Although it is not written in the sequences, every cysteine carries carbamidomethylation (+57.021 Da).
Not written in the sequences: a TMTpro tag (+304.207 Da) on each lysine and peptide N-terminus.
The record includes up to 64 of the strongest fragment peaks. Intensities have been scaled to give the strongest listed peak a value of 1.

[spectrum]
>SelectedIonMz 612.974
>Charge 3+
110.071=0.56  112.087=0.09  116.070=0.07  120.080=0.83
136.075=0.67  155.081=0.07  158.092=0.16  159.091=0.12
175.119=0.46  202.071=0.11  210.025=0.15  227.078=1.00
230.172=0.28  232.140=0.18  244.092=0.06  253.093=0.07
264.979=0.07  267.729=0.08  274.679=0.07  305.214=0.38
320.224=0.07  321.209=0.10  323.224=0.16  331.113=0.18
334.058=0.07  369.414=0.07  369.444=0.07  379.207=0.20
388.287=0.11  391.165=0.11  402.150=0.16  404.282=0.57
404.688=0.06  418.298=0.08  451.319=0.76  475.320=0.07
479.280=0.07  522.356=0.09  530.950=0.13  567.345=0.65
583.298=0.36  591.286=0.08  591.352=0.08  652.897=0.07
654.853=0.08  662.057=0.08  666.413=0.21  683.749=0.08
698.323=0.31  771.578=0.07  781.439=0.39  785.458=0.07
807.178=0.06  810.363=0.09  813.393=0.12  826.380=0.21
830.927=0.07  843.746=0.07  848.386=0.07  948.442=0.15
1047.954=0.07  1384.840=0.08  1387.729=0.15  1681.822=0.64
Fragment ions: 112.087 = immonium R-NH3, 120.080 = immonium F, 136.075 = immonium Y, 158.092 = y1-NH3, 175.119 = y1, 232.140 = y2, 244.092 = internal-QD, 305.214 = cleaved tag, 379.207 = y3, 404.282 = b1, 404.688 = y7-H2O++, 567.345 = b2, 583.298 = y5, 666.413 = b3, 698.323 = y6, 781.439 = b4, 826.380 = y7
Match: VYVDTEQDGFFGR [near certain]
Formula: C77[13C]7H122N18[15N]2O26; Theoretical neutral mass: 1835.9015 Da; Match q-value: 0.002; Order taken from the database: T5-E6, G9-F10

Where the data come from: Digestion of the proteins employed trypsin. Instrument used: Orbitrap Exploris 480. Where isotope peaks gave a fragment's charge, it was converted to its singly charged m/z.